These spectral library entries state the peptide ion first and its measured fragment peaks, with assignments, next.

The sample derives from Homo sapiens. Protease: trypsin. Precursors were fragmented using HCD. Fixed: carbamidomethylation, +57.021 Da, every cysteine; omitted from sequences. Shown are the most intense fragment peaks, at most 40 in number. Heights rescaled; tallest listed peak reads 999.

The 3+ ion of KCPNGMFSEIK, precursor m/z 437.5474
104.05;664 Imm-M,
113.07;329,
120.08;999 Imm-F,
129.10;533 y1-H2O,
130.09;142 y1-NH3,
141.10;60,
147.11;251 y1,
161.07;142,
175.12;85,
207.11;59 int FS-CO,
212.10;64 int PN,
217.08;110 int SE,
217.10;75 int FS-H2O,
228.11;71,
235.11;68 int FS,
260.14;90,
260.20;423 y2,
269.12;173 int PNG,
272.11;76 b2-NH3,
289.13;124 b2,
298.14;266,
306.65;98,
307.14;65,
346.14;234 int FSE-H2O,
352.20;90,
364.15;210 int FSE,
371.23;123 y3-H2O,
412.56;192,
413.23;82,
429.16;62 int CPNG,
441.25;64,
476.27;523 y4,
539.24;69 b5-H2O,
540.23;197 b5-NH3,
557.25;309 b5,
583.27;100,
605.33;83 y5-H2O,
623.34;663 y5,
671.26;109 b6-NH3,
881.49;57
Estimated probability: 0.99

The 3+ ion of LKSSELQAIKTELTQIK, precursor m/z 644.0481
136.08;109,
147.11;143 y1,
159.08;193,
175.12;46,
178.05;94,
187.07;161,
242.19;197 b2,
259.09;42,
260.20;102 y2,
286.10;55 int SSE-H2O,
304.11;101 int SSE,
417.20;43 int SSEL,
516.28;47,
531.29;44,
538.21;94,
600.35;88 b11^2+,
602.39;49 y5,
606.35;200 y16^3+,
608.42;45,
609.41;55,
611.81;211,
616.30;111,
626.43;534,
638.38;96 parent-NH3^3+,
731.42;53 y6,
734.87;261,
761.39;130,
801.96;101,
832.48;186 y7,
835.97;101 b15^2+,
836.47;135 y15-NH3^2+,
844.98;999 y15^2+,
857.48;48 b8,
858.46;116,
910.03;44,
960.58;214 y8,
990.52;109,
1073.65;111 y9,
1137.58;92,
1144.69;110 y10
Estimated probability: 0.99

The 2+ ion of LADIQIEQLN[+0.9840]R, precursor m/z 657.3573
157.13;350 a2,
175.12;255 y1,
185.13;340 b2,
185.16;337,
200.14;265,
201.12;353 int DI-CO,
213.16;118,
229.12;116 int DI,
242.15;83 int IQ,
244.13;204,
290.08;134,
300.16;999 b3,
357.18;122 int DIQ,
385.24;266,
403.17;84,
403.23;82 y3,
410.14;127,
458.95;440,
531.29;312 y4,
627.30;97,
660.33;702 y5,
662.31;136,
698.34;252,
730.34;132,
773.42;799 y6,
811.42;269,
839.44;104,
883.47;89 y7-H2O,
884.45;341 y7-NH3,
887.45;136,
888.47;99,
901.47;795 y7,
903.46;80,
931.45;84,
938.53;89,
940.48;104,
1014.56;214 y8,
1085.52;90,
1100.49;464,
1129.58;507 y9
Estimated probability: 0.95

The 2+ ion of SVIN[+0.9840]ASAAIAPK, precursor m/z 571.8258
110.07;147,
114.09;55,
120.08;393,
127.09;62,
129.10;126 y1-H2O,
130.09;77 y1-NH3,
136.08;310,
141.10;118,
147.11;117 y1,
159.08;79 int AS,
159.09;64,
159.11;999 a2,
169.10;92 b2-H2O,
175.12;180,
177.10;108,
183.11;126,
185.17;83,
186.12;266,
187.11;522 b2,
199.18;96,
201.12;215 int IN[+0.9840]-CO,
211.11;59,
214.12;97,
226.15;56 y2-H2O,
229.12;92 int IN[+0.9840],
230.11;65 int ASA,
244.17;286 y2,
315.20;216 y3,
398.16;50,
416.18;153,
529.26;104,
583.27;122,
600.30;103,
657.39;155 y7,
712.31;121,
728.43;73 y8,
780.40;66,
843.46;485 y9,
916.39;133,
956.54;121 y10
Estimated probability: 0.99

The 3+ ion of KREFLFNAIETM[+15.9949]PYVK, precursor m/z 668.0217
110.07;175,
120.08;999 Imm-F,
129.10;263 y1-H2O,
130.09;58 y1-NH3,
136.08;355 Imm-Y,
147.11;146 y1,
157.13;59,
158.09;62,
173.13;62,
175.12;158,
217.08;74,
233.13;68,
246.18;69 y2,
262.12;66 int FN,
304.25;87,
323.71;59,
359.03;308,
360.19;59 int PYV,
397.24;240,
481.27;75,
489.78;144,
495.26;133 b8-NH3^2+,
503.78;236 b8^2+,
506.30;466 y4,
537.81;136,
653.33;63 y5,
674.40;196 b5,
690.38;117 y6-CH4SO,
712.91;68,
713.94;59,
754.38;315 y6,
801.41;138,
819.42;420 y7-CH4SO,
821.47;130 b6,
865.41;184 y7-H2O,
883.42;465 y7,
932.51;204 y8-CH4SO,
978.55;209 a8,
996.51;192 y8,
1006.55;209 b8
Estimated probability: 0.99